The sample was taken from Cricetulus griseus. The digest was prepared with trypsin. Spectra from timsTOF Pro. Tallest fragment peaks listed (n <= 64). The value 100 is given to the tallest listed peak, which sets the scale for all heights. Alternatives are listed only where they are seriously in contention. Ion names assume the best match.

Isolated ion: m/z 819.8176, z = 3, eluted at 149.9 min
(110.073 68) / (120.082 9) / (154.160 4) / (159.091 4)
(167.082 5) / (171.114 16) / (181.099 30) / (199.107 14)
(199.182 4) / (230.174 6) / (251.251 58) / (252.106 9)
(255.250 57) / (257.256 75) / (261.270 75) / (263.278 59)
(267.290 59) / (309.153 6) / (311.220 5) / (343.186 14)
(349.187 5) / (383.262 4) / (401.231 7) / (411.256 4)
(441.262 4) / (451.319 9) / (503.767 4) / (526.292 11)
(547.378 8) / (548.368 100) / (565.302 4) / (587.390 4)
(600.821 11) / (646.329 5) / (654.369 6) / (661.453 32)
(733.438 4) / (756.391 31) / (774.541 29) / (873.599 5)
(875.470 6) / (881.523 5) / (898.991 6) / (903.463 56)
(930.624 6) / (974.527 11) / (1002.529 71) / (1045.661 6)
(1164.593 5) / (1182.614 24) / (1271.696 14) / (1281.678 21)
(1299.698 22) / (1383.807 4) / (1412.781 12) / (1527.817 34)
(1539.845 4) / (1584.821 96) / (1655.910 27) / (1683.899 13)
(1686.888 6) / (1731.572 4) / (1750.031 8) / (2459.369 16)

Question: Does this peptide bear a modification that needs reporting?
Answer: Yes. Modification list: a TMTpro tag on the N-terminus and a TMTpro tag on K17.

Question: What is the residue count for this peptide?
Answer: A total of 17 residues.

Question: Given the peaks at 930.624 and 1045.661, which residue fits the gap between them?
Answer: The distance between the peaks is 115.037, which fits the residue mass of aspartate (D), 115.027.

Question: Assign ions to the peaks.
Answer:
ion	m/z
y1	451.319
y2	548.368
y3	661.453
y4	774.541
y5	873.599
y6	930.624
y7	1045.661
b3(2+)	343.186
b4	756.391
b5	903.463
b6	1002.529
b8(2+)	600.821
b9	1299.698
b10	1412.781
b11	1527.817
b12	1584.821
b13	1683.899
b14(2+)	898.991
b8-H2O	1182.614
b9-H2O	1281.678
a5	875.470
a9	1271.696
a13	1655.910
PT-CO internal	171.114
PT internal	199.107
NH internal	252.106
GVLL internal	383.262
PTVL internal	411.256
immonium H	110.073
immonium F	120.082

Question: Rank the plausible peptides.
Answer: (+304.21)-ENHAFVPTVLDGVLLPK(+304.21)
Est. probability: 99%

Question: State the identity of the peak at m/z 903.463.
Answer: The signal at m/z 903.463 corresponds to b5, namely the first 5 residues (ENHAF), charge 1+.